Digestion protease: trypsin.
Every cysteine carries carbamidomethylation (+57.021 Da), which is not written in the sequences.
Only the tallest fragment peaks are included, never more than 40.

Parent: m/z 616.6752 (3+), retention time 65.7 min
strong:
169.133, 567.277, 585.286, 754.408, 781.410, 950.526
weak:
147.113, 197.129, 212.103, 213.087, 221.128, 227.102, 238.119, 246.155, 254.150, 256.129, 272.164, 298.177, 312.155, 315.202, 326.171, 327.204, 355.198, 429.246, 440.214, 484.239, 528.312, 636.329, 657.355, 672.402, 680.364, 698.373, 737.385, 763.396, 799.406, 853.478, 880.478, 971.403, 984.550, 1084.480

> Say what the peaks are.
y1+ 147.113 | internal-VP-CO 169.133 | internal-VP 197.129 | internal-NP 212.103 | internal-PE 227.102 | b3-H2O+ 238.119 | b3+ 256.129 | y3-NH3+ 298.177 | y3+ 315.202 | internal-VPE 326.171 | a4+ 327.204 | b4+ 355.198 | y4+ 429.246 | internal-PEVN 440.214 | b5+ 484.239 | y5+ 528.312 | b6-H2O+ 567.277 | b6+ 585.286 | y6+ 657.355 | b7-H2O+ 680.364 | b7+ 698.373 | y7-NH3+ 737.385 | y7+ 754.408 | b8-H2O+ 781.410 | y8+ 853.478 | b9-H2O+ 880.478 | y9+ 950.526

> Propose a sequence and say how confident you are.
PSAVETITVPVPEVNPAK, 99%

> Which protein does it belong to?
TauD/TfdA-like domain-containing protein (SMACR_08590, A0A8S8Z9B8), residues 3 to 20.

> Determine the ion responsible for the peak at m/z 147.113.
The peak at m/z 147.113 comes from y1+, that is, the last residue (K), charge 1+.

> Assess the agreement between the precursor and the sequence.
m/z (calc) = 616.6753; error = -0.1 ppm.